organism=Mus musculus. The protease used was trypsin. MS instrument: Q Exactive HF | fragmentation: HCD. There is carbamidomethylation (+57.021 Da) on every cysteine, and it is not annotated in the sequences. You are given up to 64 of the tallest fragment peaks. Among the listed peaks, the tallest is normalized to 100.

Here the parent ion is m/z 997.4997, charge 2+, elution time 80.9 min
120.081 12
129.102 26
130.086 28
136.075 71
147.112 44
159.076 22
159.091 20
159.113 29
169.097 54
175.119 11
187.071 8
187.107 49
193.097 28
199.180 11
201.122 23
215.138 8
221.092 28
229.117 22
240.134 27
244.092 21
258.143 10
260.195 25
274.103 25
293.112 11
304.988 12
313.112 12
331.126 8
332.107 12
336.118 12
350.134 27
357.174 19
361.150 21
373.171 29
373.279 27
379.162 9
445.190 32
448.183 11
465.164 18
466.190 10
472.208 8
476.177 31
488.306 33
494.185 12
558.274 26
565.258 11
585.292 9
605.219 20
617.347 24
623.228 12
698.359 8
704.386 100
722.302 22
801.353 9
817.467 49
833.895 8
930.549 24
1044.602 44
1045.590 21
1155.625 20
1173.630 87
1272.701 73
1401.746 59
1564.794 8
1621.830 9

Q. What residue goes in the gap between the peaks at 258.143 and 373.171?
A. Between the peaks lies a gap of 115.028, matching aspartate (D), for which the residue mass is 115.027.

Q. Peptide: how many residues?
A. It has 18 residues.

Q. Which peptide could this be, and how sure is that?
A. VSADGYEVENLISEDLIK
Confidence: almost certain, 99%

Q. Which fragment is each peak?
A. 704.39 [y6], 1173.63 [y10], 1272.70 [y11], 136.08 [immonium Y], 1401.75 [y12], 169.10 [b2-H2O], 817.47 [y7], 187.11 [b2], 1044.60 [y9], 147.11 [y1], 488.31 [y4], 445.19 [int(ISED)], 159.11 [a2], 373.17 [b4], 130.09 [y1-NH3], 221.09 [int(GY)], 193.10 [int(GY-CO)], 350.13 [int(GYE)], 240.13 [b3-H2O], 373.28 [y3], 129.10 [y1-H2O], 274.10 [int(SAD)], 260.20 [y2], 617.35 [y5], 930.55 [y8], 201.12 [int(IS)], 159.08 [int(SA)], 229.12 [int(EV)], 722.30 [b7], 244.09 [int(EN)], 1155.63 [y10-H2O], 357.17 [int(ENL)], 336.12 [int(DGY)], 332.11 [int(SED)], 293.11 [int(YE)], 258.14 [b3], 1621.83 [y14], 187.07 [int(AD)], 1564.79 [y13], 331.13 [int(SADG)]

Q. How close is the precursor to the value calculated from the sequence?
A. The m/z calculates to 997.5019, so the error is -2.2 ppm.